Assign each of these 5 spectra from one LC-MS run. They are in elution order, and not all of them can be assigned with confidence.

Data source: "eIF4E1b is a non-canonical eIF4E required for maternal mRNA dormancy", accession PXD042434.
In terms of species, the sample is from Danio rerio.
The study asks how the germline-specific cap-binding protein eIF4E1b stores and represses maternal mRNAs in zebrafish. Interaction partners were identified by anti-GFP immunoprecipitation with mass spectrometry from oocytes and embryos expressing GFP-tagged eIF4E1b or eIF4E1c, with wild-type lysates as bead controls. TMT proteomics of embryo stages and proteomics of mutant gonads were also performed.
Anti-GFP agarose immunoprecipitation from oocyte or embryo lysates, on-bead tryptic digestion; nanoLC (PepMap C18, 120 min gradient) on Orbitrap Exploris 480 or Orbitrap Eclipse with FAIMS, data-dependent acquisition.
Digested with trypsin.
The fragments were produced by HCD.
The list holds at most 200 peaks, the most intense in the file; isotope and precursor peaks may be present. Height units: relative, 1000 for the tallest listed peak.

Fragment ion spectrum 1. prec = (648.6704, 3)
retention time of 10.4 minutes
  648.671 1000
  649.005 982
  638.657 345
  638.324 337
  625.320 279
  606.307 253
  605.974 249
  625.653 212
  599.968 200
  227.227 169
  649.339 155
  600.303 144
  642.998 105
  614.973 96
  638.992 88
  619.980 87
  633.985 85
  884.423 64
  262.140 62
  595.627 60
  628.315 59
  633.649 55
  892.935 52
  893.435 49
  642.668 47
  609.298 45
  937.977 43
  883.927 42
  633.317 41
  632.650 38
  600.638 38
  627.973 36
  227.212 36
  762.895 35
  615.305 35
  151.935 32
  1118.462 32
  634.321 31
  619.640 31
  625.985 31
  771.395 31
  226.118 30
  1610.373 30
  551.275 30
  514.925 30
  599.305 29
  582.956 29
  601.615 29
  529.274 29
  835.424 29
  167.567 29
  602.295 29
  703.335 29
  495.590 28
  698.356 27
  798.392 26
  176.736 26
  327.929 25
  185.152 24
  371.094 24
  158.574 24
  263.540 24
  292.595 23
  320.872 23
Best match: unidentified

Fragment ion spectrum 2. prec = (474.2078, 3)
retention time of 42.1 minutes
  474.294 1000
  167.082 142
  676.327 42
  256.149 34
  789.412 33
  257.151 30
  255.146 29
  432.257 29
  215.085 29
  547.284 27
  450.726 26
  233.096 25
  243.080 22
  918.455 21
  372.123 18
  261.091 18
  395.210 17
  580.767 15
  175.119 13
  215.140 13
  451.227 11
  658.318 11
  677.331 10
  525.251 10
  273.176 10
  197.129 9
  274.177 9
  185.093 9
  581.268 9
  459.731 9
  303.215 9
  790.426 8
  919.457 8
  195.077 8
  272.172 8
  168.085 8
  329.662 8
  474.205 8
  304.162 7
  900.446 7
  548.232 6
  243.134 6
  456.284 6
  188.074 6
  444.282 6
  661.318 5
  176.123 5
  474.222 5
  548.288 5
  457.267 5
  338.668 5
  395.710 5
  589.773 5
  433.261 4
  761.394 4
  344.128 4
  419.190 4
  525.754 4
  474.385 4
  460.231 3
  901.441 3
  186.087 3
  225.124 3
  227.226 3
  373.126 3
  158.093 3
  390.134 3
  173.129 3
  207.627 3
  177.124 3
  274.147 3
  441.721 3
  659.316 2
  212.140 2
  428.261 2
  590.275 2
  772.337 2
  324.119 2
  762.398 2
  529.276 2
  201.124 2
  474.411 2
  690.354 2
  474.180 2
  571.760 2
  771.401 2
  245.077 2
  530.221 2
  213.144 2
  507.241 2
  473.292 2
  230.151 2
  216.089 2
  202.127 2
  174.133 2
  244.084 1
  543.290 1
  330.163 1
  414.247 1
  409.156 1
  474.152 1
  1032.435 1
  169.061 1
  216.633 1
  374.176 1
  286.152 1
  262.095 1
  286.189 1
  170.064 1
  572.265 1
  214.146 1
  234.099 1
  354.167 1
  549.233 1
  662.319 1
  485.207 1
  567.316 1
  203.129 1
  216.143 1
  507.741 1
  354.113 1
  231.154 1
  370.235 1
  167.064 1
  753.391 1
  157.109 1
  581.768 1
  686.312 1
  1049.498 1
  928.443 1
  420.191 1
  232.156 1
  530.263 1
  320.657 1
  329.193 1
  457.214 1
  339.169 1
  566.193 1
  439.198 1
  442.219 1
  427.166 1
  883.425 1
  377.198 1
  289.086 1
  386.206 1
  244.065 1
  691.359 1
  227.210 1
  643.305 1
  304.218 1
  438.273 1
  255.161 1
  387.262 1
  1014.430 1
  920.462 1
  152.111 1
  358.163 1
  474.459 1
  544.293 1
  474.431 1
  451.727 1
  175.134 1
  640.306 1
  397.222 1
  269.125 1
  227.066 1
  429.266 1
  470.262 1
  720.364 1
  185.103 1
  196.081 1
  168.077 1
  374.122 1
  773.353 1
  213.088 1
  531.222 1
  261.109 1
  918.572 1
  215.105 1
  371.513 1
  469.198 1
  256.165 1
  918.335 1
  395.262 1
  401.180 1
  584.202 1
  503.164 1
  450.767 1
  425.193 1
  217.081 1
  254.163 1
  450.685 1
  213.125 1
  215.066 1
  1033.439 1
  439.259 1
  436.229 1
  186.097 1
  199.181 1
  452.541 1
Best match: unassigned

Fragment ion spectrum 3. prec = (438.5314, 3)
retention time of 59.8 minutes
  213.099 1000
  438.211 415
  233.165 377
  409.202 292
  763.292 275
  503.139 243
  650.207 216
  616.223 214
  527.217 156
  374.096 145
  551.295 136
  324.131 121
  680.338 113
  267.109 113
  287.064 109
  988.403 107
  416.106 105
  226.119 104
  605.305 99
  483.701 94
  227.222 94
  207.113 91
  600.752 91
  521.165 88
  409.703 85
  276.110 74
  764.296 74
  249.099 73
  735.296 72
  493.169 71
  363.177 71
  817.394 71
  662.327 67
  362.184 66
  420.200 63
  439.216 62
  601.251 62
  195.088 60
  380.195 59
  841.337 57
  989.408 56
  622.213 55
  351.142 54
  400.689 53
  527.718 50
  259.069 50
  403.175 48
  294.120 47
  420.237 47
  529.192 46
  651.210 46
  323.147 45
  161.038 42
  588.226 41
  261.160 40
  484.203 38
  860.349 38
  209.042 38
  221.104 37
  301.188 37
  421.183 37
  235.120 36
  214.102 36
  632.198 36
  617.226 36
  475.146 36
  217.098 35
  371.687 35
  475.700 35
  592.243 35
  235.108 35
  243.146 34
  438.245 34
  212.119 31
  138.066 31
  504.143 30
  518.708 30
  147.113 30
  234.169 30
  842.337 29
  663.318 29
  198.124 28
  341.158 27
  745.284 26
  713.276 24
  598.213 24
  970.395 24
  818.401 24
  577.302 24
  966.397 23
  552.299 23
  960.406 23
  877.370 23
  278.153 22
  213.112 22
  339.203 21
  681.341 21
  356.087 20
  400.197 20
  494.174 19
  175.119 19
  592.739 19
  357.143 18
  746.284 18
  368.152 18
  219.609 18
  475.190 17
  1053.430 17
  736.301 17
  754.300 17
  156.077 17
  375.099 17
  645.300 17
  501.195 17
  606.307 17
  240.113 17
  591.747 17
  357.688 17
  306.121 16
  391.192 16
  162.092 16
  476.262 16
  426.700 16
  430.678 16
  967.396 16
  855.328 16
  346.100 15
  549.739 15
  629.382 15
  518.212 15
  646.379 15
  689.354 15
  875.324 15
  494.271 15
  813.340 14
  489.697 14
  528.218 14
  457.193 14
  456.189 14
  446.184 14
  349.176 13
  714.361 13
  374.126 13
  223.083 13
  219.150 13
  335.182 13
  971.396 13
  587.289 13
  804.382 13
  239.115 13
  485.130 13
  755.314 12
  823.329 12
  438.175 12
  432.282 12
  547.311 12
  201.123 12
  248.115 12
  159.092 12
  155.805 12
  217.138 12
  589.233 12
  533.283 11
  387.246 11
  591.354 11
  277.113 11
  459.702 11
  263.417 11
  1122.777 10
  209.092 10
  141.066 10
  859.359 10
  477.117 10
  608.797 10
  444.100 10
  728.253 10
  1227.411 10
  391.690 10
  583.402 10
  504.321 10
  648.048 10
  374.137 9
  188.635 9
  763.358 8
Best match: not identified

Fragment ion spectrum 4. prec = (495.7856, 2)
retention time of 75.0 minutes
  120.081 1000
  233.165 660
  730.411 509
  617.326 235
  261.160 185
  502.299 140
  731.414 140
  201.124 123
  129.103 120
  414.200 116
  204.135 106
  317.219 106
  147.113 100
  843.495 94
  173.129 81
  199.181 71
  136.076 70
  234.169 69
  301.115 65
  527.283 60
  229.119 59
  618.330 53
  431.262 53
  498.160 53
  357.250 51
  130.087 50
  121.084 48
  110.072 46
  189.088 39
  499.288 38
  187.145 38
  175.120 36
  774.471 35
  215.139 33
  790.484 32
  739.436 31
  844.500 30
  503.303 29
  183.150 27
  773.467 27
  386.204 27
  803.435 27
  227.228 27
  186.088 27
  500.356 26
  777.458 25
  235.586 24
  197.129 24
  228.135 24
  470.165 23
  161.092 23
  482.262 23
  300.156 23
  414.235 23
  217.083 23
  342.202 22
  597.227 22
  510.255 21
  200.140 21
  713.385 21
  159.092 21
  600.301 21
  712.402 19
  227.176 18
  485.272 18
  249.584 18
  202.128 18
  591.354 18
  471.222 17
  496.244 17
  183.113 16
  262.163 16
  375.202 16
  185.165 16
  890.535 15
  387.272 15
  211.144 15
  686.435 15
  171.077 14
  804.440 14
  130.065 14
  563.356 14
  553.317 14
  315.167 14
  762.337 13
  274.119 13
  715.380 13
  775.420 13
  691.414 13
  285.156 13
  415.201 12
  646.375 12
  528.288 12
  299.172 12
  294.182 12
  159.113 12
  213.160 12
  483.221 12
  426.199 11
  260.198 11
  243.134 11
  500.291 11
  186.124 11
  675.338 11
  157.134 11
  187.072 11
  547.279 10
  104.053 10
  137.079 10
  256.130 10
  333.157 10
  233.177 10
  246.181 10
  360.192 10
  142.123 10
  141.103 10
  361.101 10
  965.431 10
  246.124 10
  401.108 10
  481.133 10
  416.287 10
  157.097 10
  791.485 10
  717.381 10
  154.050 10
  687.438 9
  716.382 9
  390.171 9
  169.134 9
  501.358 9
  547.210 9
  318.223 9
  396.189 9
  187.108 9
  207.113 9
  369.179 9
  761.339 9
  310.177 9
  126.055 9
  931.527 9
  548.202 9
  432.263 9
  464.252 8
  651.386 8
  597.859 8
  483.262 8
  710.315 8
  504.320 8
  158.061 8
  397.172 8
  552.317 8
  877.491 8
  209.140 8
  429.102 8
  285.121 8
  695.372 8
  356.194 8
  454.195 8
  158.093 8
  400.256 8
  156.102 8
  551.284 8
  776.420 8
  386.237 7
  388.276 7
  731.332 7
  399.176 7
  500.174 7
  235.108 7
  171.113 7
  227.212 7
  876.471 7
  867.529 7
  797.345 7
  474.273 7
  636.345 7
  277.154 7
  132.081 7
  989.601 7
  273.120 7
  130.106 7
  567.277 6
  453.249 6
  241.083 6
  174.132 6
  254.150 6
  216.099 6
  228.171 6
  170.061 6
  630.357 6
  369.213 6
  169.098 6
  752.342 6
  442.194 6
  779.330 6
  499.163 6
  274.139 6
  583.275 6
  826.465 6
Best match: FLVEQINK (prob. 40%); else FIVEQLNK (prob. 40%); else something unlisted (prob. 20%)
These differ only by I and L, which have the same mass.
Labelled peaks (first sequence):
147.113: y1
502.299: y4
843.495: y7
261.160: b2
617.326: b5
730.411: b6
129.103: y1-H2O
130.087: y1-NH3
485.272: y4-NH3
826.465: y7-NH3
600.301: b5-NH3
712.402: b6-H2O
713.385: b6-NH3
233.165: a2
185.165: int LV-CO
200.140: int IN-CO
213.160: int LV
228.135: int IN
229.119: int VE
342.202: int LVE
356.194: int QIN
120.081: immonium F
121.084: immonium F iso1
130.106: y1-H2O iso1
234.169: a2 iso1
262.163: b2 iso1
503.303: y4 iso1
618.330: b5 iso1
731.414: b6 iso1
Probably co-isolated: LSNIFVIGK, 2+, precursor 495.80. Ions: b2 201.124, y2 204.135, b3 315.167, y3 317.219, y4 416.287, y5 563.356, y7 790.484, b8 844.500

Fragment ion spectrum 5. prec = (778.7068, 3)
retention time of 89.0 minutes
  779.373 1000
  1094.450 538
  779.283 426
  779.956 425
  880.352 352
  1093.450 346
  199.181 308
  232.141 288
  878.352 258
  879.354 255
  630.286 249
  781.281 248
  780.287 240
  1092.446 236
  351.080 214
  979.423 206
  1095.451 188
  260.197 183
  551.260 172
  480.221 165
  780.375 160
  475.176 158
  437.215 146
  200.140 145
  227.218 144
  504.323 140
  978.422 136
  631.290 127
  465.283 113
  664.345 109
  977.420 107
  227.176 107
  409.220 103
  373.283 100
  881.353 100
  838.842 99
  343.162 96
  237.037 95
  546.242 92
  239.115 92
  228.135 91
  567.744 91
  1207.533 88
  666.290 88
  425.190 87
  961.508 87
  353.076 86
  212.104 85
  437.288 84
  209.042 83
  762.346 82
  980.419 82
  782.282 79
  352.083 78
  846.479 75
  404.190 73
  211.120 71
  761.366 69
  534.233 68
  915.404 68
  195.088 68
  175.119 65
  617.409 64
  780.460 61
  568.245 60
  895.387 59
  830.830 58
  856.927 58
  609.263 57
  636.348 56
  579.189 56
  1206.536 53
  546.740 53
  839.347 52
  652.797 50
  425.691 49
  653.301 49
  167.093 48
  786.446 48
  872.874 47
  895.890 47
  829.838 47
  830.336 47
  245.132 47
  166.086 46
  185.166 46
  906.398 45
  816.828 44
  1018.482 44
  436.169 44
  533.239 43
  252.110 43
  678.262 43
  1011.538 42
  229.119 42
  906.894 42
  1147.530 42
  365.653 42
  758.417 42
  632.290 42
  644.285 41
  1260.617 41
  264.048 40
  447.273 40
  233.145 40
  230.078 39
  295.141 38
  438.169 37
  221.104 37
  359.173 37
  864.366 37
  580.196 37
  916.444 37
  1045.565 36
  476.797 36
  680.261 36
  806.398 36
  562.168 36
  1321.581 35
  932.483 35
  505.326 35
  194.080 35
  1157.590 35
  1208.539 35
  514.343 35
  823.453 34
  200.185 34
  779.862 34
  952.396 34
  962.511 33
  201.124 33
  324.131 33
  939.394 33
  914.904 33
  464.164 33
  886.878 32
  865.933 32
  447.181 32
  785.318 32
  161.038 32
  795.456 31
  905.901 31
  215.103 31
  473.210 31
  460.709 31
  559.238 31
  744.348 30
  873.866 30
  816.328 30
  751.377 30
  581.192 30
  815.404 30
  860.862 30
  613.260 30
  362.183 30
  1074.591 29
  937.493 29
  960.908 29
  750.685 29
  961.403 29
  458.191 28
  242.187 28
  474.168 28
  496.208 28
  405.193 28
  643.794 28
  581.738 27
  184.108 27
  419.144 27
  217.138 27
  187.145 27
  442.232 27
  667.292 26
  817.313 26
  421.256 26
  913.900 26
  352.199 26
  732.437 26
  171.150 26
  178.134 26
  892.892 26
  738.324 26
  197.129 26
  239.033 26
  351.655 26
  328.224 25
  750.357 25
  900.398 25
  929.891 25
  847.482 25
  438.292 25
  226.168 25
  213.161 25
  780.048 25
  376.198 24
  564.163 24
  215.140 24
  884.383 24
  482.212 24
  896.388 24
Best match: unidentified